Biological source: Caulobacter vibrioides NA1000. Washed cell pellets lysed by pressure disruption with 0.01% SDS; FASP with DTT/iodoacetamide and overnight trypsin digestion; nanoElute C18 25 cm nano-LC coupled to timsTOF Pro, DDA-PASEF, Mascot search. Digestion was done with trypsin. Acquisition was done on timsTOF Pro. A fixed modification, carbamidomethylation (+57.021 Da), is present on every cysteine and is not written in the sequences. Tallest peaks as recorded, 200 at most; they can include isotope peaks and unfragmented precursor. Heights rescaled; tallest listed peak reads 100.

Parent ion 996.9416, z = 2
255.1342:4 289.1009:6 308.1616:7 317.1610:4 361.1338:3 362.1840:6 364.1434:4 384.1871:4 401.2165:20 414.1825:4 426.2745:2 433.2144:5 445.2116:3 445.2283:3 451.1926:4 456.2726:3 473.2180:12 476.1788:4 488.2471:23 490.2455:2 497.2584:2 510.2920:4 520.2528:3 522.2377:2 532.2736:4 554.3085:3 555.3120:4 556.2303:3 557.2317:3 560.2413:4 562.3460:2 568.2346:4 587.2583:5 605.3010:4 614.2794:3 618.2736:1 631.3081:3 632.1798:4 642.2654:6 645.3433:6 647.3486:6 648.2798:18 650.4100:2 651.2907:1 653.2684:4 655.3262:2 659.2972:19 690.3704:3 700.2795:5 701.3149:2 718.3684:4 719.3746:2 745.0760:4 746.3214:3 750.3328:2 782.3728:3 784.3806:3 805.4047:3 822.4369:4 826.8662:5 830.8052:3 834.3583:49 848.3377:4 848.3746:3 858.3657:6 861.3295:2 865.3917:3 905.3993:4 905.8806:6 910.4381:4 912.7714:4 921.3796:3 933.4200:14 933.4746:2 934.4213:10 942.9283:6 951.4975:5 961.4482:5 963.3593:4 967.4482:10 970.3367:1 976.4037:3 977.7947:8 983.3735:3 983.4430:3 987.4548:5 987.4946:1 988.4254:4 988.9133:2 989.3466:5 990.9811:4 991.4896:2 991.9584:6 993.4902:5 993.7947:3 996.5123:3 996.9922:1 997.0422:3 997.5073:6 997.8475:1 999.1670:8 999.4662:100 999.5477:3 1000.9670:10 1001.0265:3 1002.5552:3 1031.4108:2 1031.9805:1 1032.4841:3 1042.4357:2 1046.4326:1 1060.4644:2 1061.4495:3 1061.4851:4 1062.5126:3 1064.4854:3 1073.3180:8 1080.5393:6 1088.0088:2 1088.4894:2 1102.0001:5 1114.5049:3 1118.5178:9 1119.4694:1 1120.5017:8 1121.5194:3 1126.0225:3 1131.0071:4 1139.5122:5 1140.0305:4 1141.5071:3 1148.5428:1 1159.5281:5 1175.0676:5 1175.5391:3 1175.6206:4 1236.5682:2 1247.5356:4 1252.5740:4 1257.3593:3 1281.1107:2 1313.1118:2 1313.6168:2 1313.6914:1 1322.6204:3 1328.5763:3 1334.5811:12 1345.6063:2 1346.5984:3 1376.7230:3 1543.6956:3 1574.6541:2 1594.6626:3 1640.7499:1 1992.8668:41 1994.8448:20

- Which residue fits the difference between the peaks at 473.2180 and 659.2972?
  The gap is 186.0792, which matches tryptophan (W), residue mass 186.0793.

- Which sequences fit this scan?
  ALCQWSEGQVWCSPER
Estimated confidence: firm, 99%
Runners-up: none found

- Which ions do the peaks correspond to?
  401.2165 (y3+), 488.2471 (y4+), 648.2798 (y5+), 834.3583 (y6+), 933.4200 (y7+), 1061.4851 (y8+), 1118.5178 (y9+), 1247.5356 (y10+), 1334.5811 (y11+), 473.2180 (b4+), 659.2972 (b5+), 746.3214 (b6+), 1060.4644 (b9+), 1159.5281 (b10+), 1345.6063 (b11+), 384.1871 (y3-NH3+), 522.2377 (y8-H2O++), 642.2654 (b5-NH3+), 1042.4357 (b9-H2O+), 1141.5071 (b10-H2O+), 1328.5763 (b11-NH3+), 1574.6541 (b13-H2O+), 317.1610 (a3+), 988.4254 (prec-NH3++), 1992.8668 (prec+), 934.4213 (y7+ M+1), 1346.5984 (b11+ M+1)

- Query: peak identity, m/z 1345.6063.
  The peak at m/z 1345.6063 comes from b11+, that is, the first 11 residues (ALCQWSEGQVW), charge 1+.

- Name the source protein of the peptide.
  NADPH-dependent FMN reductase ArsH (CCNA_01574, A0A0H3C6Z4), residues 89 to 104.